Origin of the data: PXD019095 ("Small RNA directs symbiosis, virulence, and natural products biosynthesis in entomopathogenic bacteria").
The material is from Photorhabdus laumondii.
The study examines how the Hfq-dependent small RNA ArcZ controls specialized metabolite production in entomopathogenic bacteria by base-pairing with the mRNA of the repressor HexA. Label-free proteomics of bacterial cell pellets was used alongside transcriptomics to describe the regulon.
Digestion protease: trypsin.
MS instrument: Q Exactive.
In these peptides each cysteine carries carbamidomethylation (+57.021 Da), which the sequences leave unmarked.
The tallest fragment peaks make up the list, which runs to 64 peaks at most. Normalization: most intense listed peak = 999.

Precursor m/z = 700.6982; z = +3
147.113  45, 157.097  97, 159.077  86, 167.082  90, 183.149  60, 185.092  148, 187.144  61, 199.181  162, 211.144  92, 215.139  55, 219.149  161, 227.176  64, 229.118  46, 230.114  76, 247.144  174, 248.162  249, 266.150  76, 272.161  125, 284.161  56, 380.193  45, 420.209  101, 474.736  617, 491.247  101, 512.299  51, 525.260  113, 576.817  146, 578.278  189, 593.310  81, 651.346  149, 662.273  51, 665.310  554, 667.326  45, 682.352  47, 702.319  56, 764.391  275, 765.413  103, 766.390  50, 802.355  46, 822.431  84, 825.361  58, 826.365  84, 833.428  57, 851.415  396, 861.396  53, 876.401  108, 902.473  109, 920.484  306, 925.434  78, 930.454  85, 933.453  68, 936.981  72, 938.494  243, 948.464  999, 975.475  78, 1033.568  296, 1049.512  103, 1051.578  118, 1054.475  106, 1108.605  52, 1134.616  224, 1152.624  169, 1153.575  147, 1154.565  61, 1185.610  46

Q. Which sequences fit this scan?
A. SALLEHLSSITPSVSSAGDTK [very high]

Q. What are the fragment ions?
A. y1 147.113, internal PS-CO 157.097, b2 159.077, internal PS-H2O 167.082, internal PS 185.092, internal IT-CO 187.144, internal LL-CO 199.181, internal IT 215.139, internal LL 227.176, y2 248.162, internal PSV-H2O 266.150, b3 272.161, internal PSV 284.161, internal LEH 380.193, y4 420.209, y10^2+ 474.736, y5 491.247, y11^2+ 525.260, b11^2+ 576.817, y6 578.278, b6 651.346, y7 665.310, y9 851.415, b9-H2O 920.484, y10-H2O 930.454, b9 938.494, y10 948.464, b10-H2O 1033.568, y11 1049.512, b10 1051.578, b11-H2O 1134.616, b11 1152.624

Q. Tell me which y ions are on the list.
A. y1, y2, y4, y5, y6, y7, y9, y10 and y11.

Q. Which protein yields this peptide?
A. Polyketide synthase (GPY51_15770, A0A6L9JRD0), residues 21 to 41.

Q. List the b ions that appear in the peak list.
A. b2, b3, b6, b9, b10 and b11.